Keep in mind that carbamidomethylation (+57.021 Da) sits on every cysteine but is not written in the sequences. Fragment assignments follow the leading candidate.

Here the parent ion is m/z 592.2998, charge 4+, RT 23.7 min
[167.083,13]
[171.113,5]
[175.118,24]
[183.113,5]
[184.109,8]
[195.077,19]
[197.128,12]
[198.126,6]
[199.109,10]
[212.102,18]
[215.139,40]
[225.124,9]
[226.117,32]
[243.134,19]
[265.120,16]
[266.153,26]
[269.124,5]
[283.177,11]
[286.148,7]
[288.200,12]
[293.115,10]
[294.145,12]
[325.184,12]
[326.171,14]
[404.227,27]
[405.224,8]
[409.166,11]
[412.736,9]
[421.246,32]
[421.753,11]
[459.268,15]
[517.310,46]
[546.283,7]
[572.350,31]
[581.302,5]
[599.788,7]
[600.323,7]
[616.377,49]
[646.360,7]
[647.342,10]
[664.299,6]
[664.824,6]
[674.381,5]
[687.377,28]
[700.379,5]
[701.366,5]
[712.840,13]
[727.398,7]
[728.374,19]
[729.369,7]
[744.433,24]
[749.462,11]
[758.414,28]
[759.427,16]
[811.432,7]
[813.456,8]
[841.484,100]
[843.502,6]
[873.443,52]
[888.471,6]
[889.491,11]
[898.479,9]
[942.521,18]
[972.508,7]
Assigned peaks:
175.118,y1
269.124,b2-NH3
286.148,b2
288.200,y2
546.283,y4
581.302,b5
599.788,y10++
674.381,y5
700.379,a6
712.840,y12++
728.374,b6
811.432,y6
898.479,y7
942.521,b8
Leading candidate: ERPPTFLTPEGNESHKEELR
Match probability: 90%
Other contenders: none close
Elemental formula: C102H160N30O35 | Calculated monoisotopic mass: 2365.1662 Da | Precursor error: +1.6 ppm | Intensity explained: 14% | Observed mass: 2365.170 Da | Residues the ladder does not order: E1-R2, P3-T5, L7-T8, P9-E10, G11-E13
Looks chimeric with: ELTPQVISAAR (2+), giving b2 243.134, y4 404.227, y5 517.310, y6 616.377, y7 744.433, y8 841.484

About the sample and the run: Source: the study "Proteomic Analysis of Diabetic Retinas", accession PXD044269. The biological source of the sample is Mus musculus. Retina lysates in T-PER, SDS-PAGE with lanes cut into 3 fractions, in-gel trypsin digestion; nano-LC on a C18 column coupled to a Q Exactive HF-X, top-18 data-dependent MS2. Sample conditions: strain: C57BL/6J; material: retina; extract: global proteome (no glycan enrichment). Peptides were generated by digestion with trypsin. Fragmentation used: HCD.